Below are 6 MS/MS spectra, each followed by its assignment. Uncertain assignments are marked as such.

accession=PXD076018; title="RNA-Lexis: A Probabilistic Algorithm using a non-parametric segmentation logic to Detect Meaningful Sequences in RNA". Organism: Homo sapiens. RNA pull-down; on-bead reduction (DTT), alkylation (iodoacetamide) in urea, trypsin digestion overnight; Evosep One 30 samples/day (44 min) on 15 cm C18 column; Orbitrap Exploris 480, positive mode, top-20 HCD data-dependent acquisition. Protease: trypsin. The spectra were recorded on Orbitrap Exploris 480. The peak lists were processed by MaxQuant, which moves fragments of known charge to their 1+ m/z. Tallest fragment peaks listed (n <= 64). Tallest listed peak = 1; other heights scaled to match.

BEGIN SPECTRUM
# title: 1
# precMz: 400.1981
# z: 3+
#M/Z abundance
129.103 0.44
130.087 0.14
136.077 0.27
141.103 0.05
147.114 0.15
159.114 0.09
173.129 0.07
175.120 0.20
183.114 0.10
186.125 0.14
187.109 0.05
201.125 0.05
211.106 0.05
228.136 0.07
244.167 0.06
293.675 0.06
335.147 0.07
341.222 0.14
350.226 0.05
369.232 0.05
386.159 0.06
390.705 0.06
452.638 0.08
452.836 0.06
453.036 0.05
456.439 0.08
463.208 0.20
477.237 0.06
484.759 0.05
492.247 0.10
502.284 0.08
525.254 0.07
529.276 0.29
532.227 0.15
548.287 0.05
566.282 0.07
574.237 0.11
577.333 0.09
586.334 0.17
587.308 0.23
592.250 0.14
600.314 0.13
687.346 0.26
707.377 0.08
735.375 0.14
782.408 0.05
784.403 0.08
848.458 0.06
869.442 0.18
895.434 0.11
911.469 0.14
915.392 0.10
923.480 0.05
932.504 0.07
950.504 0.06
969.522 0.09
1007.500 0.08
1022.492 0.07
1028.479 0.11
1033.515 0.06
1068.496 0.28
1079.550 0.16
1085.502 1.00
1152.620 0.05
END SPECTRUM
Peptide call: YKEALEQC(cam)R selected as M+2
Certainty: 0.99
Next best: none
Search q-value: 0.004 | Source protein: Antigen peptide transporter 2 (TAP2, Q03519) | Order not shown by the fragments: K2-E3
Assigned peaks: 136.08 Imm-Y | 175.12 y_1 | 211.11 b_3++ | 335.15 y_2 | 463.21 y_3 | 492.25 b_4 | 574.24 y_4-H2O | 587.31 b_5-H2O | 592.25 y_4 | 1033.52 y_8

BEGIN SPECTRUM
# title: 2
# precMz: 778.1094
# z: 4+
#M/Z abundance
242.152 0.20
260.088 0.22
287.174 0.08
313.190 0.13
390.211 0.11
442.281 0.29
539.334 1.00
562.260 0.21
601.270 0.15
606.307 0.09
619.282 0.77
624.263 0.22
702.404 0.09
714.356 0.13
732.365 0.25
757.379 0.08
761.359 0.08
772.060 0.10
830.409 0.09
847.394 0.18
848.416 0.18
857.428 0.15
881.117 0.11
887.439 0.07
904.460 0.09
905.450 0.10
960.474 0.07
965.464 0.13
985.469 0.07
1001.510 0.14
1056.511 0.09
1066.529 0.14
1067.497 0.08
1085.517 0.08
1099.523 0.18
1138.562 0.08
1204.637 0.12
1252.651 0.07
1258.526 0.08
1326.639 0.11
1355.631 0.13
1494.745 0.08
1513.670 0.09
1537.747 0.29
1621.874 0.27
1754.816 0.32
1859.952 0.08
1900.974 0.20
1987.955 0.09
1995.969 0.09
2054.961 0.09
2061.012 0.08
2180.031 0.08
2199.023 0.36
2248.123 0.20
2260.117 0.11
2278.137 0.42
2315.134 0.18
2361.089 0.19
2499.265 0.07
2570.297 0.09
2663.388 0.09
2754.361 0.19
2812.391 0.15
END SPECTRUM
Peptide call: LQAALDDEEAGGRPAMEPGN(-nh3)GSLDLGGDSAGR
Certainty: 0.35
Next best: something else (0.65)
Assigned peaks: 242.15 b_2 | 260.09 GDS internal | 313.19 b_3 | 390.21 y_4 | 562.26 y_6 | 601.27 y_13++ | 619.28 y_7 | 714.36 y_8-H2O | 732.37 y_8 | 847.39 y_9 | 960.47 y_10 | 1326.64 b_13 | 1355.63 y_15 | 1494.75 b_15 | 1754.82 b_17

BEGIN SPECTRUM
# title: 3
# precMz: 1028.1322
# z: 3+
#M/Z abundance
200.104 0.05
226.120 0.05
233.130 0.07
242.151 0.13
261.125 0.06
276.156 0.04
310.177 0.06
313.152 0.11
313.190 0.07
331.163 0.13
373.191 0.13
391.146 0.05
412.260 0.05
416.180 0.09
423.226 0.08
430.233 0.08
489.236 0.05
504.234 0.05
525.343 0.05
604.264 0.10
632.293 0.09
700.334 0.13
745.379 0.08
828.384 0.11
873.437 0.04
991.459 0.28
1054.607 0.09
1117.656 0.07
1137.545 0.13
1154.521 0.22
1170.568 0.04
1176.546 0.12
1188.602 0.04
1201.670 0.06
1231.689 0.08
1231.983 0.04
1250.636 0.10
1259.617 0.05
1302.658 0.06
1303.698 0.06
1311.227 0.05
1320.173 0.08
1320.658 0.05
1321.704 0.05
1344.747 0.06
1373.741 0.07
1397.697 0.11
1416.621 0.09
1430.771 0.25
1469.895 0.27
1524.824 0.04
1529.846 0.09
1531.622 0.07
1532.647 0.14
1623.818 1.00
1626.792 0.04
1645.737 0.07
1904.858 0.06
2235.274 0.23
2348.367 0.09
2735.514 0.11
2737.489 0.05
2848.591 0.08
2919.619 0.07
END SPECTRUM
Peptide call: IQMMQLQSTDPYLDDFYYQNYFEK selected as M+2
Certainty: 0.99
Next best: none
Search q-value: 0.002 | Source protein: Protein PAT1 homolog 1 (PATL1, Q86TB9) | Order not shown by the fragments: I1-Q2, S8-D10, P11-D14, D15-F16, N20-Y21, E23-K24
Assigned peaks: 242.15 b_2 | 276.16 y_2 | 373.19 b_3 | 391.15 QMM internal | 423.23 y_3 | 430.23 LQST internal | 489.24 DPYL internal | 504.23 b_4 | 604.26 PYLDD internal | 632.29 b_5 | 700.33 y_5 | 745.38 b_6 | 828.38 y_6 | 873.44 b_7 | 991.46 y_7 | 1154.52 y_8 | 1176.55 b_10 | 1416.62 y_10 | 1904.86 y_14

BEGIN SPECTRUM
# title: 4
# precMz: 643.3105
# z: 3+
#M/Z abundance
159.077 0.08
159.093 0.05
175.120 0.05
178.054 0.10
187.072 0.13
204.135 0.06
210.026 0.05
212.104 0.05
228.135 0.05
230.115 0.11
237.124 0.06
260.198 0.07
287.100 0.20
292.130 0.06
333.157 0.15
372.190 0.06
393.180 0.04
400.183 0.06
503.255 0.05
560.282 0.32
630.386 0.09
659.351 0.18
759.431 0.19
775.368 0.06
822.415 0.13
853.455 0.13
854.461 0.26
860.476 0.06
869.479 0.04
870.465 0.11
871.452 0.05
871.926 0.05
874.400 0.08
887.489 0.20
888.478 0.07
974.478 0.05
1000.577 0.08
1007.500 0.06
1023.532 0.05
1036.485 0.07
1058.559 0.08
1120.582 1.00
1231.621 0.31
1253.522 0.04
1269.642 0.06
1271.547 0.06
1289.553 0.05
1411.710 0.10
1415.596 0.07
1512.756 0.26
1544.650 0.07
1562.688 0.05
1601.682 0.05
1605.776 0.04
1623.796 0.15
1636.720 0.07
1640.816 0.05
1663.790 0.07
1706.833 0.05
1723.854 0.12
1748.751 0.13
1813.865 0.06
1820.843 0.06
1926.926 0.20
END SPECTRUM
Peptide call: ADTQTYQPYNK(cam)DWIK
Certainty: 0.45
Next best: ADTQTYQPYNKDWIK(cam) (0.20); ADTQTYQPYNKD(cam)WIK (0.10); something else (0.25)
Assigned peaks for the first candidate: 159.08 a_2 | 159.09 Imm-W | 187.07 b_2 | 260.20 y_2 | 393.18 QTY internal | 560.28 PYNK(cam) internal | 1023.53 y_7 | 1120.58 y_8 | 1231.62 y_9-NH3 | 1411.71 y_10 | 1512.76 y_11 | 1623.80 y_12-NH3 | 1640.82 y_12 | 1723.85 y_13-H2O

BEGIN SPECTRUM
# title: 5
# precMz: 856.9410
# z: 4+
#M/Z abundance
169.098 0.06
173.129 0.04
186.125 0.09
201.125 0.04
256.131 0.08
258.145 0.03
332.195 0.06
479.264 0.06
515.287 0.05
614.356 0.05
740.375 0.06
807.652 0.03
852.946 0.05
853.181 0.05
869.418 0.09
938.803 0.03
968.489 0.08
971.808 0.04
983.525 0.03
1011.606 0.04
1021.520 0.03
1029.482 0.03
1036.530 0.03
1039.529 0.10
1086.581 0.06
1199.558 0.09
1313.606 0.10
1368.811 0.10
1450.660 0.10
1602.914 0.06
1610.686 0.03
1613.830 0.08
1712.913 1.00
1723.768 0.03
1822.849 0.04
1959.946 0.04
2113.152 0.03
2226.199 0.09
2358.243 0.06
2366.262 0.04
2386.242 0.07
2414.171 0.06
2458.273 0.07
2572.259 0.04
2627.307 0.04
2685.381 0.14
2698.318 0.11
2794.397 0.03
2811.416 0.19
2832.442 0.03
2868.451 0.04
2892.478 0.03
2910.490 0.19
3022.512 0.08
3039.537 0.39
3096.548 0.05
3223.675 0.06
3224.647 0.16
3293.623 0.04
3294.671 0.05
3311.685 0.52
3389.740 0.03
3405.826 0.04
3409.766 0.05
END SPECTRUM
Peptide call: no reliable match

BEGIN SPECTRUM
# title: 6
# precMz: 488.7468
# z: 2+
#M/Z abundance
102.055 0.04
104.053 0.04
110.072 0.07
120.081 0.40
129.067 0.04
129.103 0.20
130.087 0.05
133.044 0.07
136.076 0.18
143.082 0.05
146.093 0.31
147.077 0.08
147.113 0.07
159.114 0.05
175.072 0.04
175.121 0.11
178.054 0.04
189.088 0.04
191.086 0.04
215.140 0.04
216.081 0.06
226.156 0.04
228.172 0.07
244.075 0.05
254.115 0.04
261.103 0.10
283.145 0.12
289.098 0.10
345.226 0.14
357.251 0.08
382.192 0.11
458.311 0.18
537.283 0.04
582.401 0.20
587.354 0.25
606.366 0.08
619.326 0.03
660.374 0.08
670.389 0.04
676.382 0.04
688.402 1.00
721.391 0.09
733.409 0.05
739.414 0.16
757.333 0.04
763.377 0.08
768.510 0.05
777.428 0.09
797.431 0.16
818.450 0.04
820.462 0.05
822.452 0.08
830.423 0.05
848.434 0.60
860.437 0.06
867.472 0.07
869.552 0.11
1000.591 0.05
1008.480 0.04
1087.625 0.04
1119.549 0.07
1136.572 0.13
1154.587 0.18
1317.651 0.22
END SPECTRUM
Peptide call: (cam)-AC(cam)TELGIR
Certainty: 0.85
Next best: something else (0.15)
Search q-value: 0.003 | Source protein: Pyruvate carboxylase, mitochondrial (PC, P11498) | Order not shown by the fragments: G6-I7
Assigned peaks: 102.06 Imm-E | 129.07 b_1 | 133.04 Imm-C(cam) | 175.12 y_1 | 261.10 a_2 | 289.10 b_2 | 345.23 y_3 | 458.31 y_4 | 587.35 y_5 | 670.39 y_6-H2O | 688.40 y_6 | 830.42 y_7-H2O | 848.43 y_7